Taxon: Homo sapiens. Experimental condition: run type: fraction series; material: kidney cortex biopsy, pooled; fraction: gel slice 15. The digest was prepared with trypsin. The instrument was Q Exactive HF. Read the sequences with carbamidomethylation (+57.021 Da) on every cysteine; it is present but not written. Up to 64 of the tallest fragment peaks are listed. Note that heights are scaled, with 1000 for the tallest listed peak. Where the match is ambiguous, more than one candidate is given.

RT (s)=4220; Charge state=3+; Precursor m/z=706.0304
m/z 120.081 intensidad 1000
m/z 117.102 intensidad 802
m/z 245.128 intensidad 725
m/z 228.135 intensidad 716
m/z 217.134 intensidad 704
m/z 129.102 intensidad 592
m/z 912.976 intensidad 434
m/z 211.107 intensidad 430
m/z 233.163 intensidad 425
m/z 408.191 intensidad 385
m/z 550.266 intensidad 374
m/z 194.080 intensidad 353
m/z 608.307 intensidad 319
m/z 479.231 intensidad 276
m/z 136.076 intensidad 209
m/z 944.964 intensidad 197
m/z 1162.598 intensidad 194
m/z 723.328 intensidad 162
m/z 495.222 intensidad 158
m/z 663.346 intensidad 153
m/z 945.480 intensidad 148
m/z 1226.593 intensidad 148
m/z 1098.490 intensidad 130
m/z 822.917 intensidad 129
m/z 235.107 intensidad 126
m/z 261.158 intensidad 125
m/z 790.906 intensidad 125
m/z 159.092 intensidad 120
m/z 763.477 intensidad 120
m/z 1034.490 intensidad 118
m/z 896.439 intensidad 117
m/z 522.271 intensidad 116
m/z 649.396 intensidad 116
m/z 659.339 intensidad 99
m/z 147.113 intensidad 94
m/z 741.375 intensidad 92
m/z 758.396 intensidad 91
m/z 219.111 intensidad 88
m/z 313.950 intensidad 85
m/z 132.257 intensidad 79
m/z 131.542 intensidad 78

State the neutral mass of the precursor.
A neutral mass of 2115.069 Da follows from (m/z − 1.00728) × 3.

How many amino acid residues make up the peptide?
Residue count: 18.

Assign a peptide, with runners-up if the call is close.
VQPFYAALKEFVDLM(ox)NSK
Chance of being right: 0.99

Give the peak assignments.
120.081 Imm-F, 228.135 b(2), 129.102 y(1)-H2O, 912.976 y(16)-CH4SO^2+, 211.107 b(2)-NH3, 408.191 internal PFY, 550.266 internal PFYAA, 608.307 y(5), 136.076 Imm-Y, 944.964 y(16)^2+, 1162.598 y(10)-CH4SO, 723.328 y(6), 495.222 y(4), 663.346 internal PFYAAL, 1226.593 y(10), 1098.490 y(9), 822.917 y(14)^2+, 896.439 y(15)^2+, 147.113 y(1), 741.375 y(13)^2+, 758.396 y(7)-CH4SO

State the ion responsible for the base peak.
m/z 120.081 is labelled Imm-F, which refers to the immonium ion of phenylalanine.

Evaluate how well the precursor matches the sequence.
Taking 706.0310 as the calculated m/z, the error equals -0.8 ppm.

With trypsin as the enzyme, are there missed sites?
The count is 1, after K9.